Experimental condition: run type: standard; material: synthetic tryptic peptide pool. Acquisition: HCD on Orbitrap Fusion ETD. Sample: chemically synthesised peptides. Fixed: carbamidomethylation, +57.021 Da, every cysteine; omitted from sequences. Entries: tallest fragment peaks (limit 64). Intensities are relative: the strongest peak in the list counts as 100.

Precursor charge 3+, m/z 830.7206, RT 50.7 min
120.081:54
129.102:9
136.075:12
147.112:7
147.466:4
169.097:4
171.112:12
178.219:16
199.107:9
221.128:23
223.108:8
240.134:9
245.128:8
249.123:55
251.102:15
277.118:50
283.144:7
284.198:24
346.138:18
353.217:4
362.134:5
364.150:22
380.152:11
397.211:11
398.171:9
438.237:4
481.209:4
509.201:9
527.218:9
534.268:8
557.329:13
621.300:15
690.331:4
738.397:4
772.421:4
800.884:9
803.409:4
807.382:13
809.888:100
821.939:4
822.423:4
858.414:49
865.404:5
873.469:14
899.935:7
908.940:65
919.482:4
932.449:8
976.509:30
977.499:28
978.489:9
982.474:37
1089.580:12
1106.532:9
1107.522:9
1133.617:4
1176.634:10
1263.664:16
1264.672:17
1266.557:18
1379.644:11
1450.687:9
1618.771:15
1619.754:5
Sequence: FESYFPTPAALCEGLWSHSYK, near certain
Mods: only the fixed ones; Monoisotopic mass: 2489.1362 Da; Intensity explained: 69%; Backbone bonds with an ion: 14 of 20; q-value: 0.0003; Peptide ends: one end was not made by the enzyme; Residues the ladder does not order: F1-E2, P6-T7, P8-A9, E13-L15, S19-Y20
Annotated peaks:
  147.112 y1
  397.211 y3
  199.107 y3++
  534.268 y4
  621.300 y5
  807.382 y6
  1106.532 y9
  1266.557 y10
  1379.644 y11
  690.331 y11++
  1450.687 y12
  1618.771 y14
  809.888 y14++
  908.940 y16++
  982.474 y17++
  1107.522 y19++
  277.118 b2
  364.150 b3
  527.218 b4
  129.102 y1-H2O
  800.884 y14-H2O++
  899.935 y16-H2O++
  346.138 b3-H2O
  509.201 b4-H2O
  249.123 a2
  169.097 internal-PA
  171.112 internal-GL
  223.108 internal-SY-CO
  240.134 internal-PAA
  245.128 internal-FP
  251.102 internal-SY
  353.217 internal-PAAL
  362.134 internal-ESY-H2O
  380.152 internal-ESY
  398.171 internal-SYF
  438.237 internal-PTPAA
  120.081 imm. F
  136.075 imm. Y
  1619.754 y14 M+1